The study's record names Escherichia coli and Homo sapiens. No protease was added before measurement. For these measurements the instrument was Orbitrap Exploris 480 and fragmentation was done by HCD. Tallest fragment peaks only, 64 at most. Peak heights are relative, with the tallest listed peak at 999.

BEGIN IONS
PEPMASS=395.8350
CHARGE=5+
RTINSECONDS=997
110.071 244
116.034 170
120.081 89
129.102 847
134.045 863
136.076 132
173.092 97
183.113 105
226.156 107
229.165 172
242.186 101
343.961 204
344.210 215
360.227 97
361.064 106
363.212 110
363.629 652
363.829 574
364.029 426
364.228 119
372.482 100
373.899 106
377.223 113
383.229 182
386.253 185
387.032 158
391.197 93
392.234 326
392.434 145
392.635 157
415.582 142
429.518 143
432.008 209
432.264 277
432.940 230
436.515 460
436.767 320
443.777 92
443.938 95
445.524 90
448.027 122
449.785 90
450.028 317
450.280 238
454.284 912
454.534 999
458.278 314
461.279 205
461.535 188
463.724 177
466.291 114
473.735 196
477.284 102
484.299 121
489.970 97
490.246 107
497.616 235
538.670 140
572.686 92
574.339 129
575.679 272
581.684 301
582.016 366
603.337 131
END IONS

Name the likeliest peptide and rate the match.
{"TRKVTNRKYPKLKEVD": "secure"}

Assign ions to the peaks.
y1-H2O+ = 116.03 | y1+ = 134.05 | immonium Y = 136.08 | b9+++ = 383.23 | b3+ = 386.25 | prec-H2O^5 = 392.23 | prec-NH3^5 = 392.43 | prec-NH3^5 M+1 = 392.64 | b10+++ = 415.58 | b11+++ = 458.28 | b8-NH3++ = 484.30 | y4+ = 490.25 | y12+++ = 497.62 | b13+++ = 538.67 | b9++ = 574.34 | b14+++ = 581.68 | b14+++ M+1 = 582.02 | y5+ = 603.34

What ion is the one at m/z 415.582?
Ion b10+++ is the peak at m/z 415.582: the first 10 residues (TRKVTNRKYP), charge 3+.

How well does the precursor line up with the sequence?
Calculated m/z: 395.8348; error: +0.6 ppm.